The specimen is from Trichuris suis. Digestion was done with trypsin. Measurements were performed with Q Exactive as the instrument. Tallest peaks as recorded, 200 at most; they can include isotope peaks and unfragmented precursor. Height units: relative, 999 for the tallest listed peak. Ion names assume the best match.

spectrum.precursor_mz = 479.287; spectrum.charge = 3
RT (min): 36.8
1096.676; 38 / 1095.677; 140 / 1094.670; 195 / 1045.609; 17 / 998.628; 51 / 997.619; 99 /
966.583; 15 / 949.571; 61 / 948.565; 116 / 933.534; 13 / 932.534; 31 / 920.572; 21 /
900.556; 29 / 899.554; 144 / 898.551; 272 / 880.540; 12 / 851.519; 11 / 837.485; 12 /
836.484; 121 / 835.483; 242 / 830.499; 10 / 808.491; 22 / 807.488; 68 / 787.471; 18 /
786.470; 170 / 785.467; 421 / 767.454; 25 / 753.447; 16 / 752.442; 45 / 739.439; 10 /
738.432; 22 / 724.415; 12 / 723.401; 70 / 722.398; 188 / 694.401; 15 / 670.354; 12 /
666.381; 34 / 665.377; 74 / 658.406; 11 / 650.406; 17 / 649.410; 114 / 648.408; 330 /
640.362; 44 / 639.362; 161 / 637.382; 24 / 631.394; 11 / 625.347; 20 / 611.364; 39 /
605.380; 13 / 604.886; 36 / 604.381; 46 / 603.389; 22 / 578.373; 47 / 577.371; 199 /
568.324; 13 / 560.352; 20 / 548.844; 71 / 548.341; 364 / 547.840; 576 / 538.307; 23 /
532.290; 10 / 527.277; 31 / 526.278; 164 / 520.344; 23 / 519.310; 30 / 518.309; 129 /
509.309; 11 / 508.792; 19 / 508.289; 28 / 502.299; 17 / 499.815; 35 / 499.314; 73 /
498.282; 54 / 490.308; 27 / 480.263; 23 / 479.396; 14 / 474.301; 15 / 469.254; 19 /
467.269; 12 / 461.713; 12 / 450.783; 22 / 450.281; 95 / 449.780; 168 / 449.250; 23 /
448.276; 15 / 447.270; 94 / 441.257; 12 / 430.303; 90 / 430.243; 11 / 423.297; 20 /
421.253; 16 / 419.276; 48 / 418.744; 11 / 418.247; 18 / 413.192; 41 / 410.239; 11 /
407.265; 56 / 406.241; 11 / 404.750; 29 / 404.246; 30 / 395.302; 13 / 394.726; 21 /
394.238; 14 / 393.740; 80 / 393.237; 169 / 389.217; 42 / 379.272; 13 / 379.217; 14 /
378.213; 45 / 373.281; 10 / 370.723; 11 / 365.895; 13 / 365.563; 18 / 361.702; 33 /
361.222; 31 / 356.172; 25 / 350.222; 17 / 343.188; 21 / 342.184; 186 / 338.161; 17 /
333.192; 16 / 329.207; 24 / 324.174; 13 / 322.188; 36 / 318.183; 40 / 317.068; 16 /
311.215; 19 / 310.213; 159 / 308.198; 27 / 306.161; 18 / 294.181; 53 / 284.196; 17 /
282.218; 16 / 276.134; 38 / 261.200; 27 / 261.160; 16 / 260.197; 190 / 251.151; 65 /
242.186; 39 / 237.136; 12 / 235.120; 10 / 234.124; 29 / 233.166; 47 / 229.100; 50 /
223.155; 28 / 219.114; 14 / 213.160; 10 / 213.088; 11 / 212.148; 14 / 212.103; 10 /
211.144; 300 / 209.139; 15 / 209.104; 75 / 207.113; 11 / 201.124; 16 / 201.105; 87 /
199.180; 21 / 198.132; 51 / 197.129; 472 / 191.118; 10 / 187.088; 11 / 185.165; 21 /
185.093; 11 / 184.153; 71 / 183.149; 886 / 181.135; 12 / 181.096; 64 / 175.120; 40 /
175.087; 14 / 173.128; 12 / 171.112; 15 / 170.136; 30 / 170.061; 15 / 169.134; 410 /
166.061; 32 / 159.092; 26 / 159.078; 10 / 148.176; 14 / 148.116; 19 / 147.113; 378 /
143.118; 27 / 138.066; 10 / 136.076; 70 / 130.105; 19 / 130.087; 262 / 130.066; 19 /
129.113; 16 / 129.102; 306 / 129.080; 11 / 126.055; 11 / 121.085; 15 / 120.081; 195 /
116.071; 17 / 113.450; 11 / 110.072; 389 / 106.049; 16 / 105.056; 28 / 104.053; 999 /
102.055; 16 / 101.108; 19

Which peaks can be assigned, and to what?
147.113 y1 +K; 260.197 y2 +L; 373.281 y3 +I; 430.303 y4 +G; 577.371 y5 +F; 648.408 y6 +A; 785.467 y7 +H; 393.237 y7++; 898.551 y8 +I; 449.780 y8++; 997.619 y9 +V; 499.314 y9++; 1094.670 y10 +P; 547.840 y10++; 365.563 y10+++; 604.381 y11++ +L; 229.100 b2 +MP; 342.184 b3 +L; 538.307 b5 +PV; 394.726 b7++ +IH; 430.243 b8++ +A; 532.290 b10++ +FG; 129.102 y1-H2O; 130.087 y1-NH3; 242.186 y2-H2O; 324.174 b3-H2O; 201.105 a2; 143.118 int. GI-CO; 169.134 int. PV-CO; 171.112 int. GI; 183.149 int. PL-CO; 185.165 int. VI-CO; 191.118 int. AF-CO; 197.129 int. PV; 209.104 int. HA; 211.144 int. PL; 213.160 int. VI; 219.114 int. AF; 223.155 int. IH-CO; 251.151 int. IH; 276.134 int. AFG; 284.196 int. GIL; 308.198 int. PLP; 310.213 int. LPV; 318.183 int. FGI; 322.188 int. IHA; 356.172 int. HAF; 389.217 int. AFGI; 407.265 int. PLPV; 413.192 int. HAFG; 421.253 int. VIHA; 423.297 int. LPVI; 447.270 int. PVIH; 469.254 int. IHAF; 518.309 int. PVIHA; 665.377 int. PVIHAF; 101.108 Imm-K; 104.053 Imm-M; 110.072 Imm-H; 120.081 Imm-F; 105.056 Imm-M isotope; 121.085 Imm-F isotope; 148.116 y1 isotope; 170.136 int. PV-CO isotope; 184.153 int. PL-CO isotope; 198.132 int. PV isotope; 212.148 int. PL isotope; 261.200 y2 isotope; 311.215 int. LPV isotope; 343.188 b3 isotope; 365.895 y10+++ isotope; 393.740 y7++ isotope; 394.238 y7++ 2nd isotope; 448.276 int. PVIH isotope; 450.281 y8++ isotope; 450.783 y8++ 2nd isotope; 499.815 y9++ isotope; 519.310 int. PVIHA isotope; 548.341 y10++ isotope; 548.844 y10++ 2nd isotope; 578.373 y5 isotope; 604.886 y11++ isotope; 649.410 y6 isotope; 666.381 int. PVIHAF isotope; 786.470 y7 isotope; 787.471 y7 2nd isotope; 899.554 y8 isotope; 900.556 y8 2nd isotope; 998.628 y9 isotope; 1095.677 y10 isotope; 1096.676 y10 2nd isotope

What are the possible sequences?
MPLPVIHAFGILK
Match confidence: 99%